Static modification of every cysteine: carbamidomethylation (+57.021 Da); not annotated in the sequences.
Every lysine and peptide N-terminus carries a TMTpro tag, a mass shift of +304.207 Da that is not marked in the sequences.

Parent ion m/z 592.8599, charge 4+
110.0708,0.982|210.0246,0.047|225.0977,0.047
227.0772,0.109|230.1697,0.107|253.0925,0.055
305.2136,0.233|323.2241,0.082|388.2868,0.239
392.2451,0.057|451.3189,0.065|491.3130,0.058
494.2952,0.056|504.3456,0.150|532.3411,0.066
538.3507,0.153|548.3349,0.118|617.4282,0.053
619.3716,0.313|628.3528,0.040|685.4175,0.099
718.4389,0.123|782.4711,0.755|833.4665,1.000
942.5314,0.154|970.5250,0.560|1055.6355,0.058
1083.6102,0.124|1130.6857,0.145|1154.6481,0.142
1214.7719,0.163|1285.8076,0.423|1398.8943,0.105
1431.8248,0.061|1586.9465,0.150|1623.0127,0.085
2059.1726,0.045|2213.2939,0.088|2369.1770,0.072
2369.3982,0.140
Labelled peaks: 451.3189 -> y1 +K, 538.3507 -> y2 +S, 685.4175 -> y3 +F, 782.4711 -> y4 +P, 1214.7719 -> y5 +K, 1285.8076 -> y6 +A, 1398.8943 -> y7 +L, 392.2451 -> b1 +S, 491.3130 -> b2 +V, 548.3349 -> b3 +G, 619.3716 -> b4 +A, 718.4389 -> b5 +V, 833.4665 -> b6 +D, 970.5250 -> b7 +H, 1083.6102 -> b8 +L, 1154.6481 -> b9 +A, 1586.9465 -> b10 +K, 942.5314 -> a7, 225.0977 -> internal-DH-CO, 253.0925 -> internal-DH, 504.3456 -> internal-AK, 617.4282 -> internal-LAK, 110.0708 -> imm(H), 305.2136 -> tag ion
Proposed sequence: SVGAVDHLAKPFSK
P(correct): 99%
Alternative assignments: none
Modified residues: only the fixed ones; Elemental formula: C90[13C]21H181N21[15N]6O28; Cleavages seen: 13 of 13; Neutral mass: 2367.410 Da; Residues the ladder does not order: none

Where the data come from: Proteins were subjected to digestion with trypsin. Data were collected on Orbitrap Exploris 480. Note that fragments of known charge are reported as if singly charged.